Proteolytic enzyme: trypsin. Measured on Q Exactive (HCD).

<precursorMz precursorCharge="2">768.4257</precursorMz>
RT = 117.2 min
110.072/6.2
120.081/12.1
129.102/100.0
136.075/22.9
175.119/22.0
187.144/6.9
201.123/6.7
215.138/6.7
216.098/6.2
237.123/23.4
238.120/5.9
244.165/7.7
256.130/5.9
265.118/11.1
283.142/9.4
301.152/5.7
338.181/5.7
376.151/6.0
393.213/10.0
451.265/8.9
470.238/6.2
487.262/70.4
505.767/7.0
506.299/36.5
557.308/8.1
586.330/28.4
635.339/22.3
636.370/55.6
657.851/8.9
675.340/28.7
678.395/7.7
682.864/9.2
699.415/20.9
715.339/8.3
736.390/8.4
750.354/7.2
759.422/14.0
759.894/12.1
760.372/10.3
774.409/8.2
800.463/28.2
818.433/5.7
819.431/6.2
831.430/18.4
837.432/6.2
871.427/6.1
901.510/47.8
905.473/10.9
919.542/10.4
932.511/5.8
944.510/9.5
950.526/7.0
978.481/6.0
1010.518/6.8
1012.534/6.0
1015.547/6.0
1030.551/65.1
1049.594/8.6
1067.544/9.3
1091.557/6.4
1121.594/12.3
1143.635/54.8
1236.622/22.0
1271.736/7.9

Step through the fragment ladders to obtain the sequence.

Precursor at m/z 768.4257 and 2+, hence neutral mass 1534.837 Da.

y ions, from the C-terminus, starting at water plus a proton (19.018):
y1 175.119: +156.101 = R
y ion 487.262: +312.143 = a stretch of undetermined residues
y ion 586.330: +99.068 = V
y ion 699.415: +113.085 = L/I
y ion 800.463: +101.048 = T
y ion 901.510: +101.047 = T
y ion 1030.551: +129.041 = E
y ion 1143.635: +113.084 = L/I
y ion 1271.736: +128.101 = K
Mass difference, last y ion to MH+: 264.11 = a gap that fits T + Y (order open)

The b ions, taken from the N-terminus, build up from a proton (1.007):
b2 265.118: +264.111 = a gap that fits T + Y (order open)
b3 393.213: +128.095 = K
b4 506.299: +113.086 = L/I
b5 635.339: +129.040 = E
b6 736.390: +101.051 = T
b7 837.432: +101.042 = T
b8 950.526: +113.094 = L/I
b9 1049.594: +99.068 = V

Putting the steps together: <264.111>KLETTLV<312.143>R. This is not a full sequence. Mass does not tell L from I, so L stands for either.

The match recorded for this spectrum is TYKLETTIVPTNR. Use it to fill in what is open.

264.111: TY, 264.111 by calculation
312.143: PTN, 312.143 by calculation
Whole peptide: calculated 1534.836 Da, measured 1534.837.

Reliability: very strong, 99%
Assignments: Imm-Y 136.075, y1 175.119, int(TI-28) 187.144, int(TI) 215.138, int(TN) 216.098, a2 237.123, b2 265.118, b3 393.213, y4-17 470.238, y4 487.262, b4 506.299, y5 586.330, b5 635.339, y11^2 636.370, y6 699.415, b6 736.390, precursor-18^2 759.422, y7 800.463, b7-18 819.431, b7 837.432, y8 901.510, b8-18 932.511, b8 950.526, y9-18 1012.534, y9 1030.551, b9 1049.594, y10 1143.635, y11 1271.736